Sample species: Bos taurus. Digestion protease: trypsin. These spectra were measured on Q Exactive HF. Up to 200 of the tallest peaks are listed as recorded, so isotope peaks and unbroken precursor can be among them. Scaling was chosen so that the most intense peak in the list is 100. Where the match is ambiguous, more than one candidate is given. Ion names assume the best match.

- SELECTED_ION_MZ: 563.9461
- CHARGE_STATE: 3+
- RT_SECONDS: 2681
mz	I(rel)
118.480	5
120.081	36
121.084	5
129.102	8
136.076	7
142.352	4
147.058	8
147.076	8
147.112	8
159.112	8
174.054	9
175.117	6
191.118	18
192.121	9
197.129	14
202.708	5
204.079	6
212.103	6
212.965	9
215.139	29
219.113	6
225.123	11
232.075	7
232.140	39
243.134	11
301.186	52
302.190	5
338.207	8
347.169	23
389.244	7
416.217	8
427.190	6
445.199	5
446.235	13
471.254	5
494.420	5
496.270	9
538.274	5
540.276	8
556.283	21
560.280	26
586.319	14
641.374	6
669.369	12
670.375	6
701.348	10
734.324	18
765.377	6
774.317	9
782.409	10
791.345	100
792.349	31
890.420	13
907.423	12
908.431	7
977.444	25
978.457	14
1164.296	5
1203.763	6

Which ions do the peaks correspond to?
175.117 (y1+ +R), 232.140 (y2+ +G), 347.169 (y3+ +D), 446.235 (y4+ +V), 560.280 (y5+ +N), 734.324 (y6+ +C[Propionamide]), 791.345 (y7+ +G), 890.420 (y8+ +V), 977.444 (y9+ +S), 243.134 (b2+ +EI), 774.317 (y7-NH3+), 225.123 (b2-H2O+), 338.207 (b3-H2O+), 496.270 (b5-H2O+), 782.409 (b8-H2O+), 215.139 (a2+), 204.079 (internal-GC[Propionamide]-CO), 232.075 (internal-GC[Propionamide]), 792.349 (y7+ 13C)

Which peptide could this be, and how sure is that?
EILGTAQSVGC[Propionamide]NVDGR
Certainty: 99%

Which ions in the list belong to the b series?
b2.